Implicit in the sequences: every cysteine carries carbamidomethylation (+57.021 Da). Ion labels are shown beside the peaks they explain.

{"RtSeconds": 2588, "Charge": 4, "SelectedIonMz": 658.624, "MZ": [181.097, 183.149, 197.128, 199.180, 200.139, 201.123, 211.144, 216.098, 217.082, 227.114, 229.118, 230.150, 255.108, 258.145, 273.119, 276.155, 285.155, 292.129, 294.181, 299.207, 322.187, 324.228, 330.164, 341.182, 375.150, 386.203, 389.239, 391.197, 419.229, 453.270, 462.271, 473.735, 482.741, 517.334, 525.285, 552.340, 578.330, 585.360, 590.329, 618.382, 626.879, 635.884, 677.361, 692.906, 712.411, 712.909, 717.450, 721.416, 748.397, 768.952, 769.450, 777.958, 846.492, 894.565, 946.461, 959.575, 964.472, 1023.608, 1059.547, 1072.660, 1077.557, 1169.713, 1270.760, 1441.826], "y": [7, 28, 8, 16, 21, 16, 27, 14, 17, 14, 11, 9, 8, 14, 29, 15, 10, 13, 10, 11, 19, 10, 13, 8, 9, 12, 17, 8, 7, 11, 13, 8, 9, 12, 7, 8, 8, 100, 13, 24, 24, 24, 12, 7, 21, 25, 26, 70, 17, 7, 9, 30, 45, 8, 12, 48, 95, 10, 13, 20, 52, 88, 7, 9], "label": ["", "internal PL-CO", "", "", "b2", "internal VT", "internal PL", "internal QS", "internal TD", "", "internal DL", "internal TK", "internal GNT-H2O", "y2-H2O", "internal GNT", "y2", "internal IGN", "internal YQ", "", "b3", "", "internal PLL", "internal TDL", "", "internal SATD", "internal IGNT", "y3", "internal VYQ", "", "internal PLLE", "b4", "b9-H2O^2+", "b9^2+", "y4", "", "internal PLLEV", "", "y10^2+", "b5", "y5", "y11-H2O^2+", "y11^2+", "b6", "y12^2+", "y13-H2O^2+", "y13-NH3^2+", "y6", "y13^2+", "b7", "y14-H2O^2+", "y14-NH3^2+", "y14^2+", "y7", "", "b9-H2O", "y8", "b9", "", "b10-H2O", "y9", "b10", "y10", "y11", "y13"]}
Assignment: AKVYQSATDLIGNTPLLEVTKLEK
How sure: 0.99
Other contenders: none
PTMs: none
Chemical formula: C118H199N29O38
Theoretical neutral mass: 2630.4531 Da
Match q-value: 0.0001
Precursor neutral mass: 2630.467 Da
Residues the ladder does not order: A1-K2, T8-D9, E23-K24

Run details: Sample source (organism): Roseburia intestinalis L1-82. Conditions of this sample: strain: L1-82; genome: PRJNA30005; medium: YCFA with 0.5% glucose; time: mid-exponential phase. Cleavage enzyme: trypsin. Instrument used: Q Exactive. Fragmentation used: HCD.